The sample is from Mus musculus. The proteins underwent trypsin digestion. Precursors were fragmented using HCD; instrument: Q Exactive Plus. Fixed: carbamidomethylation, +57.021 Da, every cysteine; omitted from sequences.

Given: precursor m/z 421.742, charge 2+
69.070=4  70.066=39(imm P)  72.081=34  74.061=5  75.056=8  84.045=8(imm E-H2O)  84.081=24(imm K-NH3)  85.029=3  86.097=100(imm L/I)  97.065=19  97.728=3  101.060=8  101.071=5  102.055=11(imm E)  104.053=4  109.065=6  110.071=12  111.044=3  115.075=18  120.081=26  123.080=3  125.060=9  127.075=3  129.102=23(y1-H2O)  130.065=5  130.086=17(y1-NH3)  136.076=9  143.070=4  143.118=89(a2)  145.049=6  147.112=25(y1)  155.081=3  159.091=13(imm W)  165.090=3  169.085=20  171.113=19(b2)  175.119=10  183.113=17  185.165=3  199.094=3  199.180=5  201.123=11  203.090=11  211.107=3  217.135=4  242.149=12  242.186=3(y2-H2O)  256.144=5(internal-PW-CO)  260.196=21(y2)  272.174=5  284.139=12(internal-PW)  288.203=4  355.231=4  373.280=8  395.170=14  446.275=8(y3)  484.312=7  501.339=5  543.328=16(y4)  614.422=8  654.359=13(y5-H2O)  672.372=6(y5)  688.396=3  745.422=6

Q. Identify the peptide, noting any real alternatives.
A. GIEPWLK
Estimated probability: 99%
Close rivals: n/a

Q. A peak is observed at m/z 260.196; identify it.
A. The signal at m/z 260.196 is annotated y2: the last 2 residues (LK), charge 1+.

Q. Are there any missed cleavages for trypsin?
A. None.

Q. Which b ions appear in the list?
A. b2.